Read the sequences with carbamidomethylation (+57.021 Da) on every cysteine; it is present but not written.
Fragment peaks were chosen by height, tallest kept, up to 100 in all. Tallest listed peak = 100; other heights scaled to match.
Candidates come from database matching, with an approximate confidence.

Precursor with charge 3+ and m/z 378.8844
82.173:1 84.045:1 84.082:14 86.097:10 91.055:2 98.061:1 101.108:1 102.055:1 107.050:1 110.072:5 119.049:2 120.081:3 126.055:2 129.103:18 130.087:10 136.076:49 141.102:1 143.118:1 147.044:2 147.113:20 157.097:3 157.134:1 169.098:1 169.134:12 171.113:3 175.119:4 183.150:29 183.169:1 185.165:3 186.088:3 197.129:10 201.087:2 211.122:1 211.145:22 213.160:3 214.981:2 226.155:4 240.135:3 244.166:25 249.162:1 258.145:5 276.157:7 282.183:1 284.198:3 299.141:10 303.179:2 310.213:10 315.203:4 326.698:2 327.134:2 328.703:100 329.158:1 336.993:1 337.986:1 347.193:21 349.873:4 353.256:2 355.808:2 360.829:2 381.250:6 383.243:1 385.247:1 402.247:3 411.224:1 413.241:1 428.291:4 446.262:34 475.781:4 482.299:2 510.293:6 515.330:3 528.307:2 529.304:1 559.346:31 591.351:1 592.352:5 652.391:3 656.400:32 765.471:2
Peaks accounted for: 175.119 = y1+; 303.179 = y2+; 402.247 = y3+; 515.330 = y4+; 652.391 = y5+; 326.698 = y5++; 765.471 = y6+; 383.243 = y6++; 475.781 = y8++; 349.873 = y9+++; 157.097 = a2+; 84.045 = imm. Q-NH3; 86.097 = imm. L/I; 110.072 = imm. H
Call: SPGQIHLVQR - fairly confident
Molecular formula: C49H83N17O14; Calculated monoisotopic mass: 1133.6305 Da; Precursor mass error: +0.7 ppm; Intensity explained: 8%; Cleavages seen: 8 of 9; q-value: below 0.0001; Protein's organism: Homo sapiens; Order not fixed by the main ion series: G3-Q4

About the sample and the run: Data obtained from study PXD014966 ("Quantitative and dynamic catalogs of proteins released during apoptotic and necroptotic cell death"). organism=Homo sapiens. Proteolysis: trypsin. Method used for fragmentation: HCD.